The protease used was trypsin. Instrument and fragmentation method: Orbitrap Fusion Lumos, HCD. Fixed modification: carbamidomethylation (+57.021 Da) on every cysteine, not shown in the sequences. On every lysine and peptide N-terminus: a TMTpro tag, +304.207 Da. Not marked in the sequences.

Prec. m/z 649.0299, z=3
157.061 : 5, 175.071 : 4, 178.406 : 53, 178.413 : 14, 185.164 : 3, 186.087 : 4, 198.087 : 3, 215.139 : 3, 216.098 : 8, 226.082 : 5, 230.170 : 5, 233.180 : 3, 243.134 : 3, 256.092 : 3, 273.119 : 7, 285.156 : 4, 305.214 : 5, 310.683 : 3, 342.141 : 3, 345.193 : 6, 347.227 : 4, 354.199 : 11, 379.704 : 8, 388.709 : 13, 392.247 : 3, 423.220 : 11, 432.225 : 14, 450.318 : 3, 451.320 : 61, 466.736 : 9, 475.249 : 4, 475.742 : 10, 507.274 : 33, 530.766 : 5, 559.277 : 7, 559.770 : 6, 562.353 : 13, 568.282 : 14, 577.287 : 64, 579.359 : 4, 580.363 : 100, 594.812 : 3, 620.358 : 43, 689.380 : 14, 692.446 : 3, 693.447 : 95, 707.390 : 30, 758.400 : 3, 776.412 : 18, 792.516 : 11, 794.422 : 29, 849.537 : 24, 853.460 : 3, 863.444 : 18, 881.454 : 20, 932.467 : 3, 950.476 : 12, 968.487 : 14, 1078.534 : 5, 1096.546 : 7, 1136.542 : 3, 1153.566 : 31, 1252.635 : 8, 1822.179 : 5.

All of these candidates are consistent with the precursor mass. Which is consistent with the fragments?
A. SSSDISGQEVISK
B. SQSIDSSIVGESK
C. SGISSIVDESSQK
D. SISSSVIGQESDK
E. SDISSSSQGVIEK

E; SDISSSSQGVIEK.

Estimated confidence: very high
Assignments:
- int SS-H2O, 157.061
- int SS, 175.071
- int QG, 186.087
- int SQ-H2O, 198.087
- int IE-CO, 215.139
- int SQ, 216.098
- int IE, 243.134
- int SQG, 273.119
- int QGV, 285.156
- tag ion, 305.214
- y3^2, 347.227
- b1, 392.247
- y1, 451.320
- b2, 507.274
- y2-H2O, 562.353
- y2, 580.363
- b3, 620.358
- b4-H2O, 689.380
- y3, 693.447
- b4, 707.390
- b5-H2O, 776.412
- y4, 792.516
- b5, 794.422
- y5, 849.537
- a6, 853.460
- b6-H2O, 863.444
- b6, 881.454
- b7-H2O, 950.476
- b7, 968.487
- b8-H2O, 1078.534
- b8, 1096.546
- b9-NH3, 1136.542
- b9, 1153.566
- b10, 1252.635